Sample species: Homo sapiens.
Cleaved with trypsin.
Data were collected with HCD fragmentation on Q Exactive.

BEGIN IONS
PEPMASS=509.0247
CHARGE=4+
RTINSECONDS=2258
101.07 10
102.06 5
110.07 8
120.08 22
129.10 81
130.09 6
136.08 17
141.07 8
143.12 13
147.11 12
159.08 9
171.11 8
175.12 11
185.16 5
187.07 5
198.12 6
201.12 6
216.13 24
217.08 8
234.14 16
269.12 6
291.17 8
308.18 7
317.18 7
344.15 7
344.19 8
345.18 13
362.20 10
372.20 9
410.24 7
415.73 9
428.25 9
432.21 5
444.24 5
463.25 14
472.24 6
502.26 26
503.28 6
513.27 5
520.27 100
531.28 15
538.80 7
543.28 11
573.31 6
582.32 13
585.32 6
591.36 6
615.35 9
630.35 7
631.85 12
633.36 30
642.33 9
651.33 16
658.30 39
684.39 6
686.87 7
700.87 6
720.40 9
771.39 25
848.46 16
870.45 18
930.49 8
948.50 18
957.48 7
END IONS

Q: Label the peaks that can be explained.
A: 147.11 -> y1; 234.14 -> y2; 362.20 -> y3; 463.25 -> y4; 520.27 -> y5; 633.36 -> y6; 317.18 -> y6 2+; 948.50 -> y9; 538.80 -> y10 2+; 582.32 -> y11 2+; 631.85 -> y12 2+; 187.07 -> b2; 428.25 -> b4; 543.28 -> b5; 658.30 -> b6; 771.39 -> b7; 870.45 -> b8; 957.48 -> b9; 651.33 -> b12 2+; 700.87 -> b13 2+; 129.10 -> y1-H2O; 130.09 -> y1-NH3; 216.13 -> y2-H2O; 344.19 -> y3-H2O; 345.18 -> y3-NH3; 502.26 -> y5-H2O; 615.35 -> y6-H2O; 308.18 -> y6-H2O 2+; 930.49 -> y9-H2O; 573.31 -> y11-H2O 2+; 410.24 -> b4-H2O; 642.33 -> b12-H2O 2+; 159.08 -> a2; 143.12 -> LG-CO internal; 171.11 -> LG internal; 217.08 -> SE internal; 344.15 -> LDD internal; 432.21 -> SKSE internal; 444.24 -> KSEV internal; 472.24 -> KLDD internal; 101.07 -> immonium Q; 102.06 -> immonium E

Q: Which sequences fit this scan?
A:
1) GEKLDDLVSKSEVLGTQSK: 99%